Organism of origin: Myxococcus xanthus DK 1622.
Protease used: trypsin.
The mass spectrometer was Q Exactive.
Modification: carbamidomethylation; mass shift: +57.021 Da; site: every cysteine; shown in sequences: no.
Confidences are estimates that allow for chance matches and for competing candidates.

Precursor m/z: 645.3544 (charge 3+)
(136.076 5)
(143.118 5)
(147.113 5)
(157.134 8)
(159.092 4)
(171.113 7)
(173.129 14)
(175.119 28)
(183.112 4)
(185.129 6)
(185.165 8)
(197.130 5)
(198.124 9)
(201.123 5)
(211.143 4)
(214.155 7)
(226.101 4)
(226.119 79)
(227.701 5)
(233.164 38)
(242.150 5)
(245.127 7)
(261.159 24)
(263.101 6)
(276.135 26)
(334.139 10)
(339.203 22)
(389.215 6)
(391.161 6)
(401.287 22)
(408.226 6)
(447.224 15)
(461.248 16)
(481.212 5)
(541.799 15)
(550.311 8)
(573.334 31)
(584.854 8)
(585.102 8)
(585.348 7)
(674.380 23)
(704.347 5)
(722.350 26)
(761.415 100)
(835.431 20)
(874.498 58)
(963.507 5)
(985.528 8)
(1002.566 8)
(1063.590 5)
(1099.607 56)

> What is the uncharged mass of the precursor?
The value is 1933.041 Da, the product of (m/z − 1.00728) and 3.

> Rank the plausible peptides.
LFADFQIPQISTGDILR, probability 0.99

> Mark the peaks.
- y7, 761.415
- int(PQ), 226.119
- y8, 874.498
- y10, 1099.607
- a2, 233.164
- y5, 573.334
- y1, 175.119
- b6, 722.350
- int(FQ), 276.135
- b2, 261.159
- y6, 674.380
- int(QIP), 339.203
- y3, 401.287
- b7, 835.431
- b4, 447.224
- y10-17(2+), 541.799
- int(IS-28), 173.129
- int(FAD), 334.139
- int(PQ-28), 198.124
- y9, 1002.566
- y10(2+), 550.311
- y9-17, 985.528
- int(QI-28), 214.155
- int(FQI), 389.215
- int(DFQ), 391.161
- int(DF), 263.101
- int(IS), 201.123
- b6-18, 704.347
- int(QI), 242.150
- int(IP), 211.143
- int(IS-18), 183.112

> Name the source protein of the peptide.
Adenylate kinase (adk, Q1D754), residues 20 to 36.